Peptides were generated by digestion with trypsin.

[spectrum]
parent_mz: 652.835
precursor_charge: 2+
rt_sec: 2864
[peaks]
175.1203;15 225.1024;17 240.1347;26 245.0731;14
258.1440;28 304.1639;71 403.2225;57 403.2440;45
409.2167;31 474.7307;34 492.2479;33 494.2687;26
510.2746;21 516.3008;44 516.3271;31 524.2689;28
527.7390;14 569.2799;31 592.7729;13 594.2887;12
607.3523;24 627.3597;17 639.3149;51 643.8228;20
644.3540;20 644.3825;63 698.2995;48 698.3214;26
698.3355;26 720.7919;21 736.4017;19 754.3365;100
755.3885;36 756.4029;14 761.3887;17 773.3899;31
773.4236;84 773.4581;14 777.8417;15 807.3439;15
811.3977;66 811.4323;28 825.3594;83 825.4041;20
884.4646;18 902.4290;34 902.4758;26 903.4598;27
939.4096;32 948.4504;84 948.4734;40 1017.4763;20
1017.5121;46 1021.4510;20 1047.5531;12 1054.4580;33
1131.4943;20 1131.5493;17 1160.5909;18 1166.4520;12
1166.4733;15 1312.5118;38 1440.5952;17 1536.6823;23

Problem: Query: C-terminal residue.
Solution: R, arginine.

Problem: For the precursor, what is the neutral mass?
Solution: The calculation (m/z − 1.00728) × 2 returns 1303.655 Da.

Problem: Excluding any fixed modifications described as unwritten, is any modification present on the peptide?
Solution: No modifications to list.

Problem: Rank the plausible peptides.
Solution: GSIVHLEYSGSR
Assignment confidence: 0.99

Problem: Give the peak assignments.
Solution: {"948.4504": "y8", "811.3977": "y7", "698.2995": "y6", "474.7307": "y8 2+", "258.1440": "b3", "524.2689": "y9 2+", "240.1347": "b3-H2O", "494.2687": "b5", "607.3523": "b6", "643.8228": "parent-H2O 2+", "736.4017": "b7", "1160.5909": "y10", "175.1203": "y1"}

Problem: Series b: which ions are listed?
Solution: b3, b5, b6 and b7.

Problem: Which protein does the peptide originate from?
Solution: Aminopeptidase W07G4.4 (D915_010599, A0A4E0R9M5), residues 47 to 58.

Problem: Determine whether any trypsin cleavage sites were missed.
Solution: No, none.

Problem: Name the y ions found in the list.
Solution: y1, y6, y7, y8, y9 and y10.